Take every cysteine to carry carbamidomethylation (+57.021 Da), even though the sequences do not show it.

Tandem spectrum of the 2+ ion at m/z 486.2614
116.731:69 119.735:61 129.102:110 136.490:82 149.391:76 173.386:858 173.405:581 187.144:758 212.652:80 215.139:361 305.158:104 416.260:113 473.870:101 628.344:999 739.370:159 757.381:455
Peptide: TLEPDQIR [90%]
PTMs: none | Molecular formula: C41H70N12O15 | Theoretical neutral mass: 970.5084 Da | Mass error: -0.1 ppm | Intensity explained: 57% | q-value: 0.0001 | Species: Ferrimicrobium acidiphilum | Neutral mass: 970.508 Da | Residues whose order the peaks leave open: T1-L2, P4-D5, Q6-R8
Annotated peaks:
- a(2), 187.144
- b(2), 215.139
- y(3), 416.260
- y(5), 628.344
- y(6)-H2O, 739.370
- y(6), 757.381

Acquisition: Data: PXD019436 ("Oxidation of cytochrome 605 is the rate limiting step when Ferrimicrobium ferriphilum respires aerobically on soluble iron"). Organism: Ferrimicrobium acidiphilum DSM 19497. Sample details: run type: fraction series; strain: DSM 19497; material: cells; fraction: basic reverse phase fraction 02. enzyme=trypsin. Fragmentation: HCD; instrument: Orbitrap Fusion.